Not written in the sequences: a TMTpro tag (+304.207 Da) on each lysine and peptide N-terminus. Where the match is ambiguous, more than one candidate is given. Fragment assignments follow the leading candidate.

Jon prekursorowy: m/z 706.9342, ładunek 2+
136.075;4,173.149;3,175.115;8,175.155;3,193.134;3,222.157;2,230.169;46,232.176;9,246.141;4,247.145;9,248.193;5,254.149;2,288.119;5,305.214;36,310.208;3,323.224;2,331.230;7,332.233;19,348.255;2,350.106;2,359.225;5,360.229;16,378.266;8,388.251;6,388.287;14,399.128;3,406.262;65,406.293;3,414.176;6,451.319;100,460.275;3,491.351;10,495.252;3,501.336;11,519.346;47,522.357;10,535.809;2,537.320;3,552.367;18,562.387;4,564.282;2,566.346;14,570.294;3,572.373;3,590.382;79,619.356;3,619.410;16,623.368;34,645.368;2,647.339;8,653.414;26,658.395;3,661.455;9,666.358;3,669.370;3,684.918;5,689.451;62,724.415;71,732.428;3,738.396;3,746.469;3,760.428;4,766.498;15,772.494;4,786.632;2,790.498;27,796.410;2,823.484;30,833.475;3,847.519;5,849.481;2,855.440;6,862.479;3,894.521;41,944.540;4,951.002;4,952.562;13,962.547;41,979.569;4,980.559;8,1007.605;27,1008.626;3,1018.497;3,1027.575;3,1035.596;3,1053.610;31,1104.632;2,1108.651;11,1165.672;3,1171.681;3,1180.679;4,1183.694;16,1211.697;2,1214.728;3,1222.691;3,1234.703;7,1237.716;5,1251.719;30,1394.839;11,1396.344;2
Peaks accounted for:
451.319 y(1)
566.346 y(2)
623.368 y(3)
724.415 y(4)
823.484 y(5)
894.521 y(6)
1007.605 y(7)
406.262 b(1)
519.346 b(2)
590.382 b(3)
689.451 b(4)
790.498 b(5)
847.519 b(6)
962.547 b(7)
501.336 b(2)-H2O
572.373 b(3)-H2O
772.494 b(5)-H2O
944.540 b(7)-H2O
378.266 a(1)
491.351 a(2)
562.387 a(3)
661.455 a(4)
305.214 intact tag
Peptide: TIAVTGDK
Probability: 0.99
Modifications: only the fixed ones | Monoisotopic mass: 1411.8532 Da | Precursor error: +0.5 ppm | Matched intensity: 58% | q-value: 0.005 | Residues the ladder does not order: none

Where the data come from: Source species: Mus musculus. The enzyme used for digestion was trypsin. Measurements were performed with Orbitrap Fusion Lumos as the instrument.